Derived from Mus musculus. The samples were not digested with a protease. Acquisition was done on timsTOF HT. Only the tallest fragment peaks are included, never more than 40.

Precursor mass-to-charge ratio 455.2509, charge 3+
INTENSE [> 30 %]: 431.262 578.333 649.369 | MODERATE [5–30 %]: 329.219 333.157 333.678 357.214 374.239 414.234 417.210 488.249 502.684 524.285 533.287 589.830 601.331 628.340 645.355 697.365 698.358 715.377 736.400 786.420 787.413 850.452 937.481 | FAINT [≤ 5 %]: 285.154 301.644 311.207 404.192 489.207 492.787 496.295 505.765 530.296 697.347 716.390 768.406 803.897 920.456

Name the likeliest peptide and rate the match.
- GQLKSGGSAFGQVK - 0.99

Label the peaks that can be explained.
285.15: internal GQV; 311.21: internal LKS-H2O; 329.22: internal LKS; 333.16: internal FGQ; 357.21: y3-NH3; 374.24: y3; 404.19: internal AFGQ; 414.23: y4-NH3; 417.21: y9-NH3++; 431.26: y4; 496.30: b5-H2O; 524.29: y11-H2O++; 533.29: y11++; 578.33: y5; 589.83: y12++; 628.34: b7; 645.36: y13-NH3++; 649.37: y6; 697.37: b8-H2O; 698.36: b8-NH3; 715.38: b8; 736.40: y7; 768.41: b9-H2O; 786.42: b9; 850.45: y9; 920.46: y10-NH3; 937.48: y10